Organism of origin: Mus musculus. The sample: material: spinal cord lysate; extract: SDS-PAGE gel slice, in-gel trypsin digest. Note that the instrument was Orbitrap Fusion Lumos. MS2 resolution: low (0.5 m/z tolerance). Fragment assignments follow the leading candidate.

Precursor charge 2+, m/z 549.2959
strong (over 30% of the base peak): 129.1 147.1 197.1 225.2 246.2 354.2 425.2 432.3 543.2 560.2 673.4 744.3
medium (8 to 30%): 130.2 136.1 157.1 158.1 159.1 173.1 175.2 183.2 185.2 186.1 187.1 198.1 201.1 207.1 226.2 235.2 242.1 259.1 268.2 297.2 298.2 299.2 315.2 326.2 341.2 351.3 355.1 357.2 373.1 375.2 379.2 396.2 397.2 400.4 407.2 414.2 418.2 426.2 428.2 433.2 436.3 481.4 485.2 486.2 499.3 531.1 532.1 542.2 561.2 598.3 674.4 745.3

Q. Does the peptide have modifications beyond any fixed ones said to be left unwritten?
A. Yes: ammonia loss on the N-terminus.

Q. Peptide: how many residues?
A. Length: 10 residues.

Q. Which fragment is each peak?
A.
* 147.1 = y1 +K
* 246.2 = y2 +V
* 375.2 = y3 +E
* 432.3 = y4 +G
* 560.2 = y5 +Q
* 673.4 = y6 +L
* 744.3 = y7 +A
* 225.2 = b2 +(-17.03)-QI
* 354.2 = b3 +E
* 425.2 = b4 +A
* 129.1 = y1-H2O
* 357.2 = y3-H2O
* 414.2 = y4-H2O
* 207.1 = b2-H2O
* 407.2 = b4-H2O
* 197.1 = a2
* 326.2 = a3
* 397.2 = a4
* 355.1 = b3 iso1
* 426.2 = b4 iso1
* 433.2 = y4 iso1
* 561.2 = y5 iso1
* 674.4 = y6 iso1
* 745.3 = y7 iso1

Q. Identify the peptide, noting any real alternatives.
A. (-17.03)-QIEALQGEVK [99%]

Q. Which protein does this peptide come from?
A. Early endosome antigen 1 (Eea1, Q8BL66), residues 974 to 983.

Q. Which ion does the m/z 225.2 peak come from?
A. At m/z 225.2: b2, corresponding to the first 2 residues (QI), charge 1+.